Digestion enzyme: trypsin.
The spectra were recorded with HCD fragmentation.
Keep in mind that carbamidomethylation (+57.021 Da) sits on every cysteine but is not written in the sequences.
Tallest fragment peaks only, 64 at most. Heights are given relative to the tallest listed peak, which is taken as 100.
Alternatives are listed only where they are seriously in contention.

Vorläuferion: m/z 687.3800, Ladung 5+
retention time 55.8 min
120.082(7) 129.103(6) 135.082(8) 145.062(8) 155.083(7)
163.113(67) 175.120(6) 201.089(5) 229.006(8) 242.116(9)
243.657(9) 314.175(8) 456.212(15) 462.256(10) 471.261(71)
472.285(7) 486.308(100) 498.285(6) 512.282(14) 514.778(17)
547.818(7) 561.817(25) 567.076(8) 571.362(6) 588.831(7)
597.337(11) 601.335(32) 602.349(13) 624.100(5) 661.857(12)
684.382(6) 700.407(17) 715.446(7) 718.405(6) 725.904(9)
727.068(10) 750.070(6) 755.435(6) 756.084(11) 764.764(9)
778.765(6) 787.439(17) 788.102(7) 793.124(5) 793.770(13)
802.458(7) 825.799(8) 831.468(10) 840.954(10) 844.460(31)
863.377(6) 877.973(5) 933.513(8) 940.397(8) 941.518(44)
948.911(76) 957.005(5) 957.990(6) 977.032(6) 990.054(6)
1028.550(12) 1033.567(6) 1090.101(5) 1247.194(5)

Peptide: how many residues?
31 amino acid residues.

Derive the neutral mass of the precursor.
Evaluating 5 × (m/z − 1.00728) gives 3431.864 Da.

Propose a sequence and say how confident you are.
SRKHINTWVAEKTEGKIAELLSPGSVDPLTR
Confidence: good, 90%

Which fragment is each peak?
[(175.120, "y1"), (486.308, "y4"), (243.657, "y4²⁺"), (601.335, "y5"), (700.407, "y6"), (787.439, "y7"), (844.460, "y8"), (941.518, "y9"), (471.261, "y9²⁺"), (1028.550, "y10"), (514.778, "y10²⁺"), (512.282, "b8²⁺"), (561.817, "b9²⁺"), (597.337, "b10²⁺"), (661.857, "b11²⁺"), (725.904, "b12²⁺"), (840.954, "b14²⁺"), (933.513, "b16²⁺"), (990.054, "b17²⁺"), (1090.101, "b19²⁺"), (727.068, "b19³⁺"), (764.764, "b20³⁺"), (802.458, "b21³⁺"), (831.468, "b22³⁺"), (462.256, "y9-H2O²⁺"), (145.062, "internal-GS"), (155.083, "internal-PG"), (201.089, "internal-AE"), (242.116, "internal-SPG"), (314.175, "internal-IAE"), (456.212, "internal-PGSVD")]

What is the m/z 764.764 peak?
m/z 764.764 is b20³⁺: the first 20 residues (SRKHINTWVAEKTEGKIAEL), charge 3+.

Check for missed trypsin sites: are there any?
The count is 4, after R2, K3, K12 and K16.

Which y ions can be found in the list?
y1, y4, y5, y6, y7, y8, y9 and y10.

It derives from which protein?
Serpin B6 (SERPINB6, P35237), residues 130 to 160.